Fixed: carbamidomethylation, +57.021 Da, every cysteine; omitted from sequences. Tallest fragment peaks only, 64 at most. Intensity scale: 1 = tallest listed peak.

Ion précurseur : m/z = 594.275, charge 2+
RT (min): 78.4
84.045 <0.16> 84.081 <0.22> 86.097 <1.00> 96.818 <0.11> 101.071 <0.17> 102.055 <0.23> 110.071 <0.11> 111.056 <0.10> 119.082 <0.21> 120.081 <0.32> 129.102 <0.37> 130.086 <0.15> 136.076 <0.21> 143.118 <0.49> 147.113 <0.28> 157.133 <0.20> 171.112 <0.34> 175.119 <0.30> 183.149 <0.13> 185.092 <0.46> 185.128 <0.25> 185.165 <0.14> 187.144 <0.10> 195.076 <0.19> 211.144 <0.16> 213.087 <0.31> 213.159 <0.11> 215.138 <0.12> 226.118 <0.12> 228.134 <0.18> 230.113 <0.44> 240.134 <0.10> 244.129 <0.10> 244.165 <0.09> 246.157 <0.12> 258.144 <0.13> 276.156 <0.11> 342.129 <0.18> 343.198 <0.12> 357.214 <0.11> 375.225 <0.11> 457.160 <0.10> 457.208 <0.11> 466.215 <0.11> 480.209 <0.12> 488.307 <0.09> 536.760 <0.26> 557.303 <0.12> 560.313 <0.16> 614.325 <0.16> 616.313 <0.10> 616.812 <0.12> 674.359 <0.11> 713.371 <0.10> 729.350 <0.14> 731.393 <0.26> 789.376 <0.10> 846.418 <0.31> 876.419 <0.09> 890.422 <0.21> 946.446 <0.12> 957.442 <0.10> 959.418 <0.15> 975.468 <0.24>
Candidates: {"DPEDGADLVEK": "99%"}
PTMs: none
Molecular formula: C49H78N12O22
Intensity explained: 44%
Cleavages seen: 8 of 10
Ions assigned: y(1)+ 147.113, y(2)+ 276.156, y(3)+ 375.225, y(4)+ 488.307, y(7)+ 731.393, y(8)+ 846.418, y(9)+ 975.468, y(10)++ 536.760, b(2)+ 213.087, b(3)+ 342.129, b(4)+ 457.160, y(1)-H2O+ 129.102, y(1)-NH3+ 130.086, y(2)-H2O+ 258.144, y(3)-H2O+ 357.214, y(9)-H2O+ 957.442, b(2)-H2O+ 195.076, a(2)+ 185.092, E-H2O immonium 84.045, K-NH3 immonium 84.081, L/I immonium 86.097, E immonium 102.055

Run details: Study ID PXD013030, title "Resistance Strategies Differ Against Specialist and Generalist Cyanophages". Sample conditions: organism: Synechococcus; treatment: cyanophage infection. For digestion, trypsin was used. The peptide ions were fragmented by HCD; the mass spectrometer was Q Exactive.